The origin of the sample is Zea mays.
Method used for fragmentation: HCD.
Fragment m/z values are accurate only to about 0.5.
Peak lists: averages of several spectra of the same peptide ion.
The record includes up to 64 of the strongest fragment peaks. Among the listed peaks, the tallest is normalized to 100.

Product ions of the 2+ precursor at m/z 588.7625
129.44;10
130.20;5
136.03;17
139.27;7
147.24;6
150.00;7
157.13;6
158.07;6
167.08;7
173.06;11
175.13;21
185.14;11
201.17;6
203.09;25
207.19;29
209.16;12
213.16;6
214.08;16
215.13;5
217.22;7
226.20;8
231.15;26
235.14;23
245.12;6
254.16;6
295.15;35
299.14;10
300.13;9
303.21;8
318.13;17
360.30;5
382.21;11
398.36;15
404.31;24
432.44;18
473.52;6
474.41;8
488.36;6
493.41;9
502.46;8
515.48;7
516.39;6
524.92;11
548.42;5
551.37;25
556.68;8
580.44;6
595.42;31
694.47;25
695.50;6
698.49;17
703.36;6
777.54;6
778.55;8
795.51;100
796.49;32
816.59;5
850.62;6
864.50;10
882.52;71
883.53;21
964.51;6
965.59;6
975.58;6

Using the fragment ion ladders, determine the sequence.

The precursor at m/z 588.7625 with charge 2+ has a neutral mass of 1175.510 Da.

y ions in order from the C-terminus, measured from water plus a proton (19.018):
y1 175.13: +156.11 = R
y2 303.21: +128.08 = K/Q
y3 404.31: +101.10 = T
y4 551.37: +147.06 = F
y5 698.49: +147.12 = F
y6 795.51: +97.02 = P
y7 882.52: +87.01 = S
From: last y ion; to: whole peptide (MH+); difference: 294.00 = a gap (could be F + F, or F + M(+15.99), or M + Y, or M(+15.99) + M(+15.99), in either order)

b ions, from the N-terminus, starting at a proton (1.007):
b2 295.15: +294.14 = a gap (could be F + F, or F + M(+15.99), or M + Y, or M(+15.99) + M(+15.99), in either order)
b3 382.21: +87.06 = S

Putting the steps together: [294.14 Da]SPFFT(K/Q)R. This is not a full sequence.

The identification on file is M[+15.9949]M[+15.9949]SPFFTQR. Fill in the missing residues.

- M[+15.9949]M[+15.9949]: calculated 294.071, observed 294.14
The whole peptide comes to 1175.510 Da, against 1175.510 measured.

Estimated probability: 99%
Identified fragments:
ion	m/z
y6+	795.51
y7+	882.52
b2+	295.15
y6+ iso1	796.49
y4+	551.37
y3+	404.31
y1+	175.13
y7+ iso1	883.53
y5+	698.49
y6++	398.36
b3+	382.21
y7-H2O+	864.50
y6-NH3+	778.55
y2+	303.21
y8++	515.48
y6-H2O+	777.54
y1-NH3+	158.07
y1-H2O+	157.13